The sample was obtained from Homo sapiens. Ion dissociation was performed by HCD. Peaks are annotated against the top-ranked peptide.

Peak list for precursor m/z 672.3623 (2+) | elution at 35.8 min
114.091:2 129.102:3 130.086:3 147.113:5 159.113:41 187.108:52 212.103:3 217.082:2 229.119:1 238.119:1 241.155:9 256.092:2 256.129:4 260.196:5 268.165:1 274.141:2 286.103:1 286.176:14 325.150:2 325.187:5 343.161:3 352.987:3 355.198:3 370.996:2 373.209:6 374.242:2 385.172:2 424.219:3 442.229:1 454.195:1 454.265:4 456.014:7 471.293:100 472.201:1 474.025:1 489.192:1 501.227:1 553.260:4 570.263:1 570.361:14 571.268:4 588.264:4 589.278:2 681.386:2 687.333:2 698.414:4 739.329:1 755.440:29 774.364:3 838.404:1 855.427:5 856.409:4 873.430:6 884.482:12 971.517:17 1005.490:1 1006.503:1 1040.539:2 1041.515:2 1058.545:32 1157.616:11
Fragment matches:
- y1, 147.11
- y2, 260.20
- y3, 374.24
- y4, 471.29
- y5, 570.36
- y6, 698.41
- y7, 755.44
- y8, 884.48
- y9, 971.52
- y10, 1058.55
- y11, 1157.62
- b2, 187.11
- b3, 286.18
- b4, 373.21
- b6, 589.28
- b8, 774.36
- b9, 873.43
- y1-18, 129.10
- y1-17, 130.09
- y4-17, 454.27
- y10-18, 1040.54
- y10-17, 1041.52
- b3-18, 268.17
- b4-18, 355.20
- b5-18, 442.23
- b6-18, 571.27
- b9-18, 855.43
- b9-17, 856.41
- a2, 159.11
- internal PN, 212.10
- internal SE, 217.08
- internal VSS-18, 256.13
- internal VSS, 274.14
- internal QVP, 325.19
Putative IDs:
1. SVVSSEGQVPNLK	0.99
Mods: none | Share of listed intensity explained: 87% | Protein: tRNA wybutosine-synthesizing protein 4 (LCMT2, O60294) | Protein positions: 344-356 | Precursor neutral mass: 1342.710 Da